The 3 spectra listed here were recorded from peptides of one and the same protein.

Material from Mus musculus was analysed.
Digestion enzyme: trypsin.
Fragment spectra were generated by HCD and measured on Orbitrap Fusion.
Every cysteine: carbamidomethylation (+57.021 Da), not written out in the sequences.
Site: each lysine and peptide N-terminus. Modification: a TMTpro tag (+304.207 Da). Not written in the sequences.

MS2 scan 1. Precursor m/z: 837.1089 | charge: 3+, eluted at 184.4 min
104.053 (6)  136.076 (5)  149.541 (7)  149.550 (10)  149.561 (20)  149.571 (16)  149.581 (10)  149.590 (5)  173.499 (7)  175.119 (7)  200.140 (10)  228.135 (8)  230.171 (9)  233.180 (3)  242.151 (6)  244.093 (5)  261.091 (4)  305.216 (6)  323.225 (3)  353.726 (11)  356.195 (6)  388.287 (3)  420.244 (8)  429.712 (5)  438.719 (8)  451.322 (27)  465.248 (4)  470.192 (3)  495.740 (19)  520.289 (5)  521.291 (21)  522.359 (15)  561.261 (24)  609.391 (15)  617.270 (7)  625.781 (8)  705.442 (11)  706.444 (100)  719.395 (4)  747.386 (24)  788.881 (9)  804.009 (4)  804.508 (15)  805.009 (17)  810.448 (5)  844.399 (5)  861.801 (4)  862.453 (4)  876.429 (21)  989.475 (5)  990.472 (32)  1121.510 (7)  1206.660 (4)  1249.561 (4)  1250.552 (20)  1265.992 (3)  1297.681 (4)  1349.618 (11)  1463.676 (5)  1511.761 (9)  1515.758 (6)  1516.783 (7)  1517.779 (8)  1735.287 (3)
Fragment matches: 451.322 -> y1 | 522.359 -> y2 | 609.391 -> y3 | 706.444 -> y4 | 353.726 -> y4²⁺ | 420.244 -> b1 | 521.291 -> b2 | 747.386 -> b4 | 876.429 -> b5 | 990.472 -> b6 | 1121.510 -> b7 | 1250.552 -> b8 | 1349.618 -> b9 | 1463.676 -> b10 | 719.395 -> a4 | 200.140 -> internal-NI-CO | 228.135 -> internal-NI | 242.151 -> internal-IQ | 244.093 -> internal-EN | 261.091 -> internal-ME | 356.195 -> internal-NIQ | 470.192 -> internal-PEEN | 104.053 -> imm(M) | 305.216 -> cleaved tag
Matches:
- DTPEENMEVNIQVPSAK	99%

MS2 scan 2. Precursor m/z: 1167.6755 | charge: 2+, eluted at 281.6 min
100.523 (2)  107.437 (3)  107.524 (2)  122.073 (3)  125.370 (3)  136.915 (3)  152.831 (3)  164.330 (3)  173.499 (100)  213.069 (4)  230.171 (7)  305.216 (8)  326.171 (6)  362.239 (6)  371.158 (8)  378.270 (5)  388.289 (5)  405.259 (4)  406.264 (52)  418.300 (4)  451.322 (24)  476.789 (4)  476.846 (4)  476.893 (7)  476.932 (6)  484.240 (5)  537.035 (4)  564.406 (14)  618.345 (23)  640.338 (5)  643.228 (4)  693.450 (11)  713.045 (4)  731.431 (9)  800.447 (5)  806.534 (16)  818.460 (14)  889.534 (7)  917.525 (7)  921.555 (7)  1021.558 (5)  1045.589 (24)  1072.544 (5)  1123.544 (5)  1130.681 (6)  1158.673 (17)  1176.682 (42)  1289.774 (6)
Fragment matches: 451.322 -> y1 | 564.406 -> y2 | 693.450 -> y3 | 806.534 -> y4 | 921.555 -> y5 | 1176.682 -> y8 | 1289.774 -> y9 | 406.264 -> b1 | 618.345 -> b3 | 731.431 -> b4 | 818.460 -> b5 | 917.525 -> b6 | 1045.589 -> b7 | 1158.673 -> b8 | 800.447 -> b5-H2O | 378.270 -> a1 | 889.534 -> a6 | 1130.681 -> a8 | 326.171 -> internal-PDL | 371.158 -> internal-PSAD | 484.240 -> internal-PSADL | 305.216 -> cleaved tag
Matches:
- TPDLSVQLPSADLELK	99%

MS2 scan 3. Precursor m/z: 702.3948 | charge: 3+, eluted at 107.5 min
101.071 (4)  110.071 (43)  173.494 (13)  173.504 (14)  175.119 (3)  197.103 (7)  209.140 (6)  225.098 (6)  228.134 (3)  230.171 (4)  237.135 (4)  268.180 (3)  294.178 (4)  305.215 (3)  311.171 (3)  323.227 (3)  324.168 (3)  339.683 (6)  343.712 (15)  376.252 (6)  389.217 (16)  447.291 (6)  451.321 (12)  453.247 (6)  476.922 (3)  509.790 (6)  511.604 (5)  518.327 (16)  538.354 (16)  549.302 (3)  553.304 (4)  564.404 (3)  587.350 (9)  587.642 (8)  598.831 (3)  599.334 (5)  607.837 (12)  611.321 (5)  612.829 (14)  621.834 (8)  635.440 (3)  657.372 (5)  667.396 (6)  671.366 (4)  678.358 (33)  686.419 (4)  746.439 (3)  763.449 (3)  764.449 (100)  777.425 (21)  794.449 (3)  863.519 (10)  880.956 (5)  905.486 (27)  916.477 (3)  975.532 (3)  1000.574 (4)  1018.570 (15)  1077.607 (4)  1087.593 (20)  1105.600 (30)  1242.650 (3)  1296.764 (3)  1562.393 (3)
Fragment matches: 451.321 -> y1 | 538.354 -> y2 | 667.396 -> y3 | 764.449 -> y4 | 863.519 -> y5 | 1000.574 -> y6 | 376.252 -> b1 | 447.291 -> b2 | 518.327 -> b3 | 678.358 -> b4 | 777.425 -> b5 | 905.486 -> b6 | 1018.570 -> b7 | 1105.600 -> b8 | 1242.650 -> b9 | 621.834 -> b9²⁺ | 671.366 -> b10²⁺ | 746.439 -> y4-H2O | 612.829 -> b9-H2O²⁺ | 1077.607 -> a8 | 197.103 -> internal-SH-CO | 209.140 -> internal-HV-CO | 225.098 -> internal-SH | 228.134 -> internal-VQ | 237.135 -> internal-HV | 324.168 -> internal-SHV | 101.071 -> imm(Q) | 110.071 -> imm(H) | 305.215 -> cleaved tag
Matches:
- AAACVQLSHVPESK	99%

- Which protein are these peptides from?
  AHNAK nucleoprotein 2 (Ahnak2, A0A7N9VR94).